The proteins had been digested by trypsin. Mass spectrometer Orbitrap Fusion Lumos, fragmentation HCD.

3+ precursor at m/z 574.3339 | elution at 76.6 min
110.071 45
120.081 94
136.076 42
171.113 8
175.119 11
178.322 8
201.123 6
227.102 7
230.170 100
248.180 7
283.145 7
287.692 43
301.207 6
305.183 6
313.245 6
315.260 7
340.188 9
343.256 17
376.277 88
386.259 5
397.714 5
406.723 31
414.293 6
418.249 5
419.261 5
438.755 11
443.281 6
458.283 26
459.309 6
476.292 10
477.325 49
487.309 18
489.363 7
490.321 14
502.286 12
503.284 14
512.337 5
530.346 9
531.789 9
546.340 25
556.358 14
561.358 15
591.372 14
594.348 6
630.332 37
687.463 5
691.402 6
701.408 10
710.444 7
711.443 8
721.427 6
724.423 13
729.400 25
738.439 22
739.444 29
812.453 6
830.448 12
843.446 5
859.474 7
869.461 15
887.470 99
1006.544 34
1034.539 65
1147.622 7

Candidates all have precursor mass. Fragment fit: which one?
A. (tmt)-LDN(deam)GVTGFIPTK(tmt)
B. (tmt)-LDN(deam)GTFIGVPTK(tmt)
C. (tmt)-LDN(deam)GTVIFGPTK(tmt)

The answer is A.

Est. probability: 98%
Peak annotations: 230.170 intact tag; 887.470 b7; 120.081 imm. F; 376.277 y1; 1034.539 b8; 477.325 y2; 287.692 y3 2+; 630.332 b4; 1006.544 a8; 458.283 b2; 729.400 b5; 546.340 y8 2+; 343.256 b1; 869.461 b7-H2O; 830.448 b6; 701.408 a5; 1147.622 b9; 315.260 a1; 859.474 a7; 459.309 y2-H2O; 201.123 VT internal; 687.463 y4